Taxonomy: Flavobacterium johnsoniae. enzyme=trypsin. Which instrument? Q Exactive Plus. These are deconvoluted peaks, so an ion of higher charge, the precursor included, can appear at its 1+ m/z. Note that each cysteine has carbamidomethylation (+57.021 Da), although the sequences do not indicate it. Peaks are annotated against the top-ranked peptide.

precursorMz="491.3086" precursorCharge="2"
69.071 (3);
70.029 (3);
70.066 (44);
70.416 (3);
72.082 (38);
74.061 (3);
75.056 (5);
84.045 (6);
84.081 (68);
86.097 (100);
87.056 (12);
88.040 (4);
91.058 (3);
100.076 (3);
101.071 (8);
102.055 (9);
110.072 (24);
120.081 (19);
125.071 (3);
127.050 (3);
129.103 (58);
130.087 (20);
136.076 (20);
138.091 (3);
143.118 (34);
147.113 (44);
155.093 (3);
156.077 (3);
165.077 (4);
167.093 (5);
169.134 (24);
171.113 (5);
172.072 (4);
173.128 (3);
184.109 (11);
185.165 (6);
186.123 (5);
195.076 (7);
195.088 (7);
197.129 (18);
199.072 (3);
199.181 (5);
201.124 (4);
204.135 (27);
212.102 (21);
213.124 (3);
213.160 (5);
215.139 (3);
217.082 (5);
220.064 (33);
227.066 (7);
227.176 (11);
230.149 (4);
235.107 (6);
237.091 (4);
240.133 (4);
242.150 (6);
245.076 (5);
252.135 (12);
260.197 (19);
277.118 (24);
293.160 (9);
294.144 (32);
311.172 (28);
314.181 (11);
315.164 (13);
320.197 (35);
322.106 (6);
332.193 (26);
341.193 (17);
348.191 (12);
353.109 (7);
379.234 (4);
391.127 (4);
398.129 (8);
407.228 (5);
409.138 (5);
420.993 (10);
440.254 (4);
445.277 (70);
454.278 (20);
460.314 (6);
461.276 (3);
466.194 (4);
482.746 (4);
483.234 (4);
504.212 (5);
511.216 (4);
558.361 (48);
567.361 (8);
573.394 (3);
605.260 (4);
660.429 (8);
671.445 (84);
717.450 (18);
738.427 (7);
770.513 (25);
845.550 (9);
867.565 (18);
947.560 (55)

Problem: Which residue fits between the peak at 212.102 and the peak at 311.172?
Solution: The gap equals 99.070 and corresponds to valine (V), which has a residue mass of 99.068.

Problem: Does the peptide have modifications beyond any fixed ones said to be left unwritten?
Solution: No, nothing to report.

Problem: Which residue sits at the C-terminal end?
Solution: That is lysine (K).

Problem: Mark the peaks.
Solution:
m/z 70.066: immonium P
m/z 72.082: immonium V
m/z 84.045: immonium Q-NH3
m/z 84.081: immonium K-NH3
m/z 86.097: immonium L/I
m/z 87.056: a1
m/z 101.071: immonium Q
m/z 129.103: y1-H2O
m/z 130.087: y1-NH3
m/z 147.113: y1
m/z 169.134: int PV-CO
m/z 184.109: a2
m/z 185.165: int VL-CO
m/z 186.123: y2-H2O
m/z 195.076: b2-NH3
m/z 197.129: int PV
m/z 199.181: int LI-CO
m/z 204.135: y2
m/z 212.102: b2
m/z 213.160: int VL
m/z 227.176: int LI
m/z 242.150: int IQ
m/z 293.160: b3-H2O
m/z 294.144: b3-NH3
m/z 311.172: b3
m/z 314.181: y3-H2O
m/z 315.164: y3-NH3
m/z 332.193: y3
m/z 407.228: b4-NH3
m/z 445.277: y4
m/z 558.361: y5
m/z 671.445: y6
m/z 770.513: y7
m/z 867.565: y8

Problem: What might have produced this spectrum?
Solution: NPVLIIQGK [99%]

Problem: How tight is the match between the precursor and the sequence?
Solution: The error is +0.8 ppm relative to the theoretical m/z of 491.3082.

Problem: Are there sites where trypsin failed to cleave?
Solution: The peptide contains none.

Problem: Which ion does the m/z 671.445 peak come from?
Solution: m/z 671.445: y6, the last 6 residues (LIIQGK), charge 1+.

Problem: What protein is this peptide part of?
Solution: Peptidase family S33 (Fjoh_0689, A5FM48), residues 247 to 255.